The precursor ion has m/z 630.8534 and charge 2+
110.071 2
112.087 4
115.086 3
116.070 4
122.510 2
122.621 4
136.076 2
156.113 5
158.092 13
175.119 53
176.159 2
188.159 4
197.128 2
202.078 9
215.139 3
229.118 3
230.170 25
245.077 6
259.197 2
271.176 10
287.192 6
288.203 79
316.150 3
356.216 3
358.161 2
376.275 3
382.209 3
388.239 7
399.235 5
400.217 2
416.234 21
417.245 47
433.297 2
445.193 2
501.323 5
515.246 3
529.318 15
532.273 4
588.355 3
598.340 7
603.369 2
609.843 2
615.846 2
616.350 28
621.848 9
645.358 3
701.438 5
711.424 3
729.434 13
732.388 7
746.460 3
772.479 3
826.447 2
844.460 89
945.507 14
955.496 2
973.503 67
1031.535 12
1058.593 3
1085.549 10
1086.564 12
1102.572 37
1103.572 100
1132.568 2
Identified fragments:
175.119	y1 +R
288.203	y2 +I
417.245	y3 +E
532.273	y4 +D
645.358	y5 +L
732.388	y6 +S
287.192	b1 +[TMT6plex]-G
416.234	b2 +E
529.318	b3 +L
616.350	b4 +S
729.434	b5 +L
844.460	b6 +D
973.503	b7 +E
158.092	y1-NH3
271.176	y2-NH3
399.235	y3-H2O
400.217	y3-NH3
515.246	y4-NH3
598.340	b4-H2O
711.424	b5-H2O
826.447	b6-H2O
955.496	b7-H2O
259.197	a1
388.239	a2
501.323	a3
588.355	a4
701.438	a5
945.507	a7
621.848	precursor-H2O^2
229.118	internal LD
245.077	internal DE
316.150	internal SLD
358.161	internal LDE
445.193	internal SLDE
112.087	imm R-NH3
230.170	whole tag
Call: [TMT6plex]-GELSLDEIR
ID confidence: 0.99
Modified residues: a TMT 6/10/11-plex tag on the N-terminus
Monoisotopic mass: 1259.6924 Da
Precursor mass error: -0.1 ppm
Matched intensity: 70%
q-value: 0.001
Observed mass: 1259.692 Da
Residues whose order the peaks leave open: none

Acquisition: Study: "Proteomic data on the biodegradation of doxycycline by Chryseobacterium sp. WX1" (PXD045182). Origin (species): Chryseobacterium sp. P567. Recorded for this sample: strain: WX1; material: cells; time: 24 h; medium: doxycycline degradation medium. The protein sample was treated with trypsin for digestion. These are HCD spectra acquired on Orbitrap Exploris 480.